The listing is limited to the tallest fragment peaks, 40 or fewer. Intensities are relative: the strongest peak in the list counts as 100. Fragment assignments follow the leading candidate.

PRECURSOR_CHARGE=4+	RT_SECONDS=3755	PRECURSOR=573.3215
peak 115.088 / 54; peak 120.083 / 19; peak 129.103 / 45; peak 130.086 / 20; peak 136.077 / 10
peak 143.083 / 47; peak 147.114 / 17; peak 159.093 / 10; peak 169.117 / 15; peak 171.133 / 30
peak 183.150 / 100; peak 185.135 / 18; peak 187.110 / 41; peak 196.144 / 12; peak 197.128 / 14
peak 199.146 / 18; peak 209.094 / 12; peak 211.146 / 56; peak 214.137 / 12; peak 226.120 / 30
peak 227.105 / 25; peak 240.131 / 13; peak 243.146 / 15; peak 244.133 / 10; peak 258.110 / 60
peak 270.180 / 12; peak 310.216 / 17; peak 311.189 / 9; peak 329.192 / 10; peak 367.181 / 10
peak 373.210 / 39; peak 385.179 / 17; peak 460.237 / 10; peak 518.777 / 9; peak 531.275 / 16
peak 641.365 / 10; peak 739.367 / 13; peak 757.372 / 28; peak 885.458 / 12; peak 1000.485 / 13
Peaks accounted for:
147.114	y1
373.210	y3
187.110	y3^2+
460.237	y4
531.275	y5
757.372	y7
885.458	y8
1000.485	y9
143.083	b2
258.110	b3
129.103	y1-H2O
130.086	y1-NH3
739.367	y7-H2O
115.088	a2
270.180	int. VVA
310.216	int. VPI
Suggested sequence: AADVPIVVAVNKIDKPEASPEK, 90%
PTMs: none | Formula: C102H172N26O33 | Precursor mass error: -0.5 ppm | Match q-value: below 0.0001 | Source protein: Translation initiation factor IF-2 (infB, Q8NP40) | Protein positions: 602-623 | Observed mass: 2289.257 Da | Stretches of unproven order: V4-I13, P16-E17, P20-E21

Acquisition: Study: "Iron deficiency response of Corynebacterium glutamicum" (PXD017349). Sample species: Corynebacterium glutamicum ATCC 13032. Experimental condition: strain: ATCC 13032; genotype: wild type; material: cells; medium: glucose minimal medium; time: late exponential phase; treatment: regular iron; dose: 36 µM iron. The digest was prepared with trypsin. MS used: TripleTOF 6600.